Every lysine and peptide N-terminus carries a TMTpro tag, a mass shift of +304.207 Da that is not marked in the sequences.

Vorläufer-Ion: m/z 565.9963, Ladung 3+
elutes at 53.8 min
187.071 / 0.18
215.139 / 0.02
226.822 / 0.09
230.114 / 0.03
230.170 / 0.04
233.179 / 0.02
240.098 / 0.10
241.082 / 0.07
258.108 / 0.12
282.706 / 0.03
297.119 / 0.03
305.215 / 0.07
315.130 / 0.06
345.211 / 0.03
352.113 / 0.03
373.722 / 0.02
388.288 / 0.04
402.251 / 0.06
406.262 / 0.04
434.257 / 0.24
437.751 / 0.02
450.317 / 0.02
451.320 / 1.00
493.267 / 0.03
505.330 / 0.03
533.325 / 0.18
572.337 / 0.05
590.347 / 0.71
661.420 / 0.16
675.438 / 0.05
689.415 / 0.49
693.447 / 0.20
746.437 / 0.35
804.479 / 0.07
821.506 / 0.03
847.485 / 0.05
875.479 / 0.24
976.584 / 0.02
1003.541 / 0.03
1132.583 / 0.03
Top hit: EVGVGEQEIK
Certainty: 99%
Elemental formula: C62[13C]14H128N14[15N]4O24 | Matched intensity: 91% | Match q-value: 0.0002 | Species: Bdellovibrio bacteriovorus | Neutral mass: 1694.967 Da
Ions assigned:
ion	m/z
internal GE	187.071
internal EQ-CO	230.114
internal EQ-H2O	240.098
internal EQ	258.108
y2^2	282.706
internal GEQ-H2O	297.119
cleaved tag	305.215
internal GEQ	315.130
y4-H2O^2	402.251
a1	406.262
b1	434.257
y1	451.320
a2	505.330
b2	533.325
b3-H2O	572.337
b3	590.347
a4	661.420
y3-H2O	675.438
b4	689.415
y3	693.447
b5	746.437
y4-NH3	804.479
y4	821.506
a6	847.485
b6	875.479
b7	1003.541
b8	1132.583

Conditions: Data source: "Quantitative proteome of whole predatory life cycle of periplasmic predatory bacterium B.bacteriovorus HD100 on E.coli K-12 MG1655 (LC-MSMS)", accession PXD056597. The sample under study is from Bdellovibrio bacteriovorus HD100. The sample: strain: HD100 and K-12 MG1655; material: cell pellet; genotype: wild type; medium: Ca/HEPES buffer. Proteins were cut into peptides with trypsin. Spectrometer: Orbitrap Fusion Lumos.